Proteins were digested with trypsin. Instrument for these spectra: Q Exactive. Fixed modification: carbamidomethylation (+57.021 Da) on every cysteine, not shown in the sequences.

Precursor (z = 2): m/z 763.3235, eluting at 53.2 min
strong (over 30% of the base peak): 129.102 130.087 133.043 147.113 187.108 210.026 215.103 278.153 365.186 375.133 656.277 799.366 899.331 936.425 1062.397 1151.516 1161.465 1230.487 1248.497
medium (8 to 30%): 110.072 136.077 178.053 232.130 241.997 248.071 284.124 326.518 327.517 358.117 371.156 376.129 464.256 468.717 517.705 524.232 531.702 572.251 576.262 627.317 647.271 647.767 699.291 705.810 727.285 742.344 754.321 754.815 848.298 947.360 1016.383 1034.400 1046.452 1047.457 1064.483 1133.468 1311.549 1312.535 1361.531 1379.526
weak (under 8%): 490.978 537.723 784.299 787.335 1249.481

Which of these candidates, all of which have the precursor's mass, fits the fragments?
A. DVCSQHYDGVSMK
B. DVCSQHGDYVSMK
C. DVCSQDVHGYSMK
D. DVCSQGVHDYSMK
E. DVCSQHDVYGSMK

Choice B, DVCSQHGDYVSMK. b and y ion matches: 21 for A, 25 for B, 16 for C, 16 for D and 18 for E.

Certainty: 0.99
Peak assignments: 147.113 = y(1), 278.153 = y(2), 365.186 = y(3), 464.256 = y(4), 627.317 = y(5), 742.344 = y(6), 799.366 = y(7), 936.425 = y(8), 468.717 = y(8)^2+, 1064.483 = y(9), 1151.516 = y(10), 576.262 = y(10)^2+, 1311.549 = y(11), 656.277 = y(11)^2+, 705.810 = y(12)^2+, 215.103 = b(2), 375.133 = b(3), 727.285 = b(6), 784.299 = b(7), 899.331 = b(8), 1062.397 = b(9), 531.702 = b(9)^2+, 1161.465 = b(10), 1248.497 = b(11), 1379.526 = b(12), 129.102 = y(1)-H2O, 130.087 = y(1)-NH3, 1047.457 = y(9)-NH3, 524.232 = y(9)-NH3^2+, 647.271 = y(11)-H2O^2+, 647.767 = y(11)-NH3^2+, 1230.487 = b(11)-H2O, 1361.531 = b(12)-H2O, 187.108 = a(2), 699.291 = a(6), 1034.400 = a(9), 1133.468 = a(10), 754.321 = prec-H2O^2+, 754.815 = prec-NH3^2+, 248.071 = CS internal, 358.117 = CSQ-H2O internal, 376.129 = CSQ internal, 110.072 = H immonium, 133.043 = C(cam) immonium, 136.077 = Y immonium